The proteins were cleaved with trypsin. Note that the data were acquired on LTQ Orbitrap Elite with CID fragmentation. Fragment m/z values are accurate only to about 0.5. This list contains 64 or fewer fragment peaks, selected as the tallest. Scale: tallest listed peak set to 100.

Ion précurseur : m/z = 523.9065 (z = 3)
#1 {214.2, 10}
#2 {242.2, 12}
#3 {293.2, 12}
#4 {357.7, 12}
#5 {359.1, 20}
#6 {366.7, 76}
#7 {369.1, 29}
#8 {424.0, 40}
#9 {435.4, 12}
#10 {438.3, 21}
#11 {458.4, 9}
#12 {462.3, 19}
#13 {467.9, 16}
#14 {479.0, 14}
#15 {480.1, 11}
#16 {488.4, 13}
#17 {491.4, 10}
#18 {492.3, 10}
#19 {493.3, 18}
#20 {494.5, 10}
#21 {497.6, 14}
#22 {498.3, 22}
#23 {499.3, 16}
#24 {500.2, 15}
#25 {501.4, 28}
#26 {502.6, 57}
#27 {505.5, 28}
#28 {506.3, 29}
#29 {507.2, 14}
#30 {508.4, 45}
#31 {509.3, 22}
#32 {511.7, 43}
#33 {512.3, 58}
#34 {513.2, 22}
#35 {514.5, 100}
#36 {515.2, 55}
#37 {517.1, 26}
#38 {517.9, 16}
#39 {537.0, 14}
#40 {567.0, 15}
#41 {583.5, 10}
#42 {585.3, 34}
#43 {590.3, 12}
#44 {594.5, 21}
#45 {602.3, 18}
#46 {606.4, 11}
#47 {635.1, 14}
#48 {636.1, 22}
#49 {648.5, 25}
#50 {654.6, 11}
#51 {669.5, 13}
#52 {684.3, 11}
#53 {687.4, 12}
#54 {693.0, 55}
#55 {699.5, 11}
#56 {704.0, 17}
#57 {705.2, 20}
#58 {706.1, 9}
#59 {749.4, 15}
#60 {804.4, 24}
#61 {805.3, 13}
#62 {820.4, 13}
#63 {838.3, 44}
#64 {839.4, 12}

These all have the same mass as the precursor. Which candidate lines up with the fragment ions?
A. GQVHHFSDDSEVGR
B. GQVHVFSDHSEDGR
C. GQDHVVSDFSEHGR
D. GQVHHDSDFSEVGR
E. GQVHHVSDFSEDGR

The peptide is GQDHVVSDFSEHGR (C).

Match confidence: firm
Assigned peaks: y3 +HGR = 369.1, y4 +E = 498.3, y5 +S = 585.3, y6^2+ +F = 366.7, y8^2+ +SD = 467.9, y9^2+ +V = 517.1, y10^2+ +V = 567.0, y12^2+ +DH = 693.0, b8 = 838.3, b9^2+ +F = 493.3, b10^2+ +S = 537.0, y11^3+ or y7^2+ = 424.0, b8 isotope = 839.4